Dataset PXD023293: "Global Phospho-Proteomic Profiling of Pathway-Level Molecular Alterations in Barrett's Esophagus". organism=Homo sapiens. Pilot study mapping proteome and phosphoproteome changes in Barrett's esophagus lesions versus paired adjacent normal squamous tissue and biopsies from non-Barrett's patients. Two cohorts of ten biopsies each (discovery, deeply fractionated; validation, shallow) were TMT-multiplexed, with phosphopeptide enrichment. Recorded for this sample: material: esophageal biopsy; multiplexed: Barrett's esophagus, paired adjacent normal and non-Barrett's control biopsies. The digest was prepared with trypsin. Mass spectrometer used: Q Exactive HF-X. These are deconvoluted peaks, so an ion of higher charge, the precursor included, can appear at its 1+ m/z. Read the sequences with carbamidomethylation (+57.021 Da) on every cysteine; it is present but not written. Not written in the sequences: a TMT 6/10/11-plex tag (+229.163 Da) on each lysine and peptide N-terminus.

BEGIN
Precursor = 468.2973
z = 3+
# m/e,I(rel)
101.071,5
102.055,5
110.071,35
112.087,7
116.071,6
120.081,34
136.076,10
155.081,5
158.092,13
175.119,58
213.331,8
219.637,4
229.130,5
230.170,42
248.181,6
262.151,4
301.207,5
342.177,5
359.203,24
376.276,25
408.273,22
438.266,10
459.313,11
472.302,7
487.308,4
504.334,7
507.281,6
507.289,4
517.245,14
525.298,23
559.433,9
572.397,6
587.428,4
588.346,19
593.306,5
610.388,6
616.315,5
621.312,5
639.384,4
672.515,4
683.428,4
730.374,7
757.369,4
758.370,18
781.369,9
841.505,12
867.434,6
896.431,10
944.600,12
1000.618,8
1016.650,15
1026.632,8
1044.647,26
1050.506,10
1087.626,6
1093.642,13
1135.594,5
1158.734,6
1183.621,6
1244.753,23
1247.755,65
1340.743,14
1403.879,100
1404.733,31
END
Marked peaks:
175.119,y1
230.170,whole tag
1044.647,b5
408.273,b3^2+
588.346,y5
1016.650,a5
158.092,y1-NH3
559.433,a1
1026.632,b5-H2O
472.302,b4^2+
112.087,imm. R-NH3
101.071,imm. Q
229.130,y2-NH3
587.428,b1
672.515,a2
ID: KLDQTIAR, 99%
Modifications: only the fixed ones
Calculated monoisotopic mass: 1401.8709 Da
Precursor error: -0.6 ppm
Explained intensity: 27%
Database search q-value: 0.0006
Protein: SWI/SNF-related matrix-associated actin-dependent regulator of chromatin subfamily D member 2 (SMARCD2, Q92925)
Protein positions: 168-175